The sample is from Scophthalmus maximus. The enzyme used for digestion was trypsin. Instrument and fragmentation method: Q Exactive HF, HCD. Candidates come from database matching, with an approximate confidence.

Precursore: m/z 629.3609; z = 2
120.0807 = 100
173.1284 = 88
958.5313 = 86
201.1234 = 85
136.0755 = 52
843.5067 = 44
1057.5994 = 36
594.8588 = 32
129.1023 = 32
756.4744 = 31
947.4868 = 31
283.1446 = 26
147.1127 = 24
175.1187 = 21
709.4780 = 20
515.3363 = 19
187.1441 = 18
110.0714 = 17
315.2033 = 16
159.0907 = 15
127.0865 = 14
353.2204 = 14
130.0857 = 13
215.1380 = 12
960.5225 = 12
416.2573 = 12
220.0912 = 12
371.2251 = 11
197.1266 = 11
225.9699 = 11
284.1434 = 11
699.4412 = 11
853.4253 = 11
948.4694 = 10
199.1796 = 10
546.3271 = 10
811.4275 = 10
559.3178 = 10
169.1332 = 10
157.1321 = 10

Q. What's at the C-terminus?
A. R = arginine.

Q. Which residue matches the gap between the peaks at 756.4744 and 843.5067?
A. It works out to 87.0323, which fits serine (S) (residue mass 87.0320).

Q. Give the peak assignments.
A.
173.1284	a2
175.1187	y1
201.1234	b2
416.2573	y3
515.3363	y4
699.4412	y6
756.4744	y7
843.5067	y8
958.5313	y9
1057.5994	y10

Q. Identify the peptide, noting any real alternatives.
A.
* SLVDSGALVQLR (prob. 0.99)

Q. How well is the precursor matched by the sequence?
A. Since the calculated m/z is 629.3617, the error works out to -1.3 ppm.

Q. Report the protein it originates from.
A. H15 domain-containing protein (F2P81_017849, A0A6A4SD03), residues 114 to 125; number of other genes with the same peptide: 2.